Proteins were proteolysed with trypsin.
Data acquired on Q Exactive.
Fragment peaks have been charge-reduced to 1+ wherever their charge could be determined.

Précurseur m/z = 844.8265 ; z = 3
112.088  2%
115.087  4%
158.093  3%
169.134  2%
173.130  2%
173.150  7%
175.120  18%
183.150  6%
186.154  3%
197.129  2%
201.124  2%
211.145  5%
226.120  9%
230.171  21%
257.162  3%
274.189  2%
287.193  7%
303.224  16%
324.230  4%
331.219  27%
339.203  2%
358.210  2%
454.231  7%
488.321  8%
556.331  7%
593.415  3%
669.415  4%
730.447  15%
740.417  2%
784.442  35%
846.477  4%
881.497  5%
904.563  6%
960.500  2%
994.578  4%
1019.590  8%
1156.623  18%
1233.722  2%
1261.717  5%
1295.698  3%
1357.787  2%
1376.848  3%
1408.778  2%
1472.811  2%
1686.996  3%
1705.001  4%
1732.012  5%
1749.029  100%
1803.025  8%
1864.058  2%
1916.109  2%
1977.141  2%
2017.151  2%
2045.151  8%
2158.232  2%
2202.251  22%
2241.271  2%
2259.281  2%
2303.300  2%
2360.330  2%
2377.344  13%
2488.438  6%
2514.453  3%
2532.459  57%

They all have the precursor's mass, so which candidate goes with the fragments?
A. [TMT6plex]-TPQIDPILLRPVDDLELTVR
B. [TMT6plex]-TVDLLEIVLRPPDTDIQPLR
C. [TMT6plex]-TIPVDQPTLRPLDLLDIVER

[TMT6plex]-TPQIDPILLRPVDDLELTVR, option A.

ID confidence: high, 99%
Ion assignments: 112.088 [imm R-NH3], 158.093 [y1-NH3], 169.134 [internal-PV-CO], 173.130 [internal-TV-CO], 175.120 [y1], 183.150 [internal-PI-CO], 197.129 [internal-PV], 201.124 [internal-TV], 211.145 [internal-PI], 226.120 [internal-PQ], 230.171 [cleaved tag], 257.162 [y2-NH3], 274.189 [y2], 303.224 [a1], 324.230 [internal-PIL], 331.219 [b1], 339.203 [internal-PQI], 358.210 [y3-NH3], 454.231 [internal-PQID], 488.321 [y4], 556.331 [b3], 593.415 [internal-PILLR], 669.415 [b4], 730.447 [y6], 784.442 [b5], 881.497 [b6], 960.500 [y8], 994.578 [b7], 1156.623 [y10], 1295.698 [y11-NH3], 1376.848 [b10], 1408.778 [y12-NH3], 1732.012 [y15-NH3], 1749.029 [y15], 1803.025 [b14], 1864.058 [y16], 1916.109 [b15], 1977.141 [y17], 2017.151 [a16], 2045.151 [b16], 2158.232 [b17], 2202.251 [y19], 2241.271 [b18-H2O], 2259.281 [b18], 2532.459 [parent]